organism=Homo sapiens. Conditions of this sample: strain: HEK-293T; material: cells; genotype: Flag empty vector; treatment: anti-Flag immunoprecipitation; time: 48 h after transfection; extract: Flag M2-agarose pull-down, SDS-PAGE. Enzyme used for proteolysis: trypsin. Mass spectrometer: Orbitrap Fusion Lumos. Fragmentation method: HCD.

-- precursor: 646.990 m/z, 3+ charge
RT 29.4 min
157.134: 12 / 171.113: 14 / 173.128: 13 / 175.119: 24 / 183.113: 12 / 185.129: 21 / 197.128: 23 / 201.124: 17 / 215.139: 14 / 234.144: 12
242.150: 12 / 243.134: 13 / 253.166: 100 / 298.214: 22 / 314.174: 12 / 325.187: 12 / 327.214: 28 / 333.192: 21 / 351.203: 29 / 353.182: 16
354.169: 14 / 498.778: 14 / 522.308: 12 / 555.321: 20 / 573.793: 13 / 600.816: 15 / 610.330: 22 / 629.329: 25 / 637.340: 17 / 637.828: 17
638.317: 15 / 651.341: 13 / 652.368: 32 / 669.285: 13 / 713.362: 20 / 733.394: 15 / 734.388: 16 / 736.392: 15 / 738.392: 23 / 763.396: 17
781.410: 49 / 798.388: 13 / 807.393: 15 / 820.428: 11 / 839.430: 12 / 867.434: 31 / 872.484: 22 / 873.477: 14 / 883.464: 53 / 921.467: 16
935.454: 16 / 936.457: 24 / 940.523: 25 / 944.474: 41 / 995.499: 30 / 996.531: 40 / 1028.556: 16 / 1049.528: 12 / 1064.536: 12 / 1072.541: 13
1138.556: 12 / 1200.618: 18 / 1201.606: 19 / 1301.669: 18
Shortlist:
1. [Carbamidomethyl]-IRPGEQEQYESTIGFK [60%]
2. IRPGE[Carbamidomethyl]QEQYESTIGFK [20%]
The site of the modification is ambiguous.
Ion assignments (best match):
| m/z | ion |
|---|---|
| 171.113 | b1 |
| 327.214 | b2 |
| 333.192 | y3-H2O |
| 351.203 | y3 |
| 610.330 | b5 |
| 652.368 | y6 |
| 669.285 | int. PGEQEQ |
| 738.392 | b6 |
| 763.396 | y7-H2O |
| 781.410 | y7 |
| 867.434 | b7 |
| 944.474 | y8 |
| 995.499 | b8 |
| 1072.541 | y9 |